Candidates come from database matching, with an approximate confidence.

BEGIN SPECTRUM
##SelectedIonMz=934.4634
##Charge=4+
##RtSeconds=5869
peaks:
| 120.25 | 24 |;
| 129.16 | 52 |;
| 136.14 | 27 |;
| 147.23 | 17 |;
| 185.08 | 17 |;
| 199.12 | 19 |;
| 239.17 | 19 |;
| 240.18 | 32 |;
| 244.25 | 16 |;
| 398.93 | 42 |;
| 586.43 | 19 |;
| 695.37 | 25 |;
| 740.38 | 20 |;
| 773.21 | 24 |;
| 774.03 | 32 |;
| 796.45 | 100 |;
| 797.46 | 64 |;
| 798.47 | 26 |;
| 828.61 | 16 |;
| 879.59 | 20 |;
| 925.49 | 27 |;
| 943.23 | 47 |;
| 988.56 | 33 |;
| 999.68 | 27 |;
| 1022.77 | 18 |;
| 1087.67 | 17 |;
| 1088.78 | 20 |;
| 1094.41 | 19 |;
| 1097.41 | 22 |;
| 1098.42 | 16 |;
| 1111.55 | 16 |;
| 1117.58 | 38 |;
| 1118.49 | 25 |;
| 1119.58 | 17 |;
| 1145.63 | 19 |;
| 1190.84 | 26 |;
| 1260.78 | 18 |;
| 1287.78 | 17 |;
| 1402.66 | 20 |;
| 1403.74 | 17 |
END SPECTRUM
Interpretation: SSLKDPEKGMWGLVNNAGISTFGEVEFTSLETYK [90%]
Molecular formula: C167H256N40O55S
Calculated monoisotopic mass: 3733.8185 Da
Precursor mass error: +1.6 ppm
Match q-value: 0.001
Source protein: D-beta-hydroxybutyrate dehydrogenase, mitochondrial (BDH1, Q02338)
Position in protein: 129-162
Neutral mass: 3733.824 Da
Residues the ladder does not order: S1-G18, S20-F22, G23-V25, F27-T28, S29-Y33
What each peak is:
147.23  y1 +K
740.38  y6
988.56  y8 +FT
1117.58  y9 +E
1402.66  y12 +GEV
943.23  b18++
999.68  b19++ +I
129.16  y1-H2O
925.49  b9-NH3
120.25  Imm-F
136.14  Imm-Y
1118.49  y9 isotope
1403.74  y12 isotope

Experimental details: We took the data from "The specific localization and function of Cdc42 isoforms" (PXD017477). Sample origin: Homo sapiens. Experimental condition: strain: HEK; material: cell lysate; extract: GFP-Trap immunoprecipitation, on-bead trypsin/LysC digest; time: 2 days after transfection. Proteolysis was carried out with trypsin. Data were collected with HCD fragmentation on Orbitrap Fusion. MS2 resolution: low (0.5 m/z tolerance).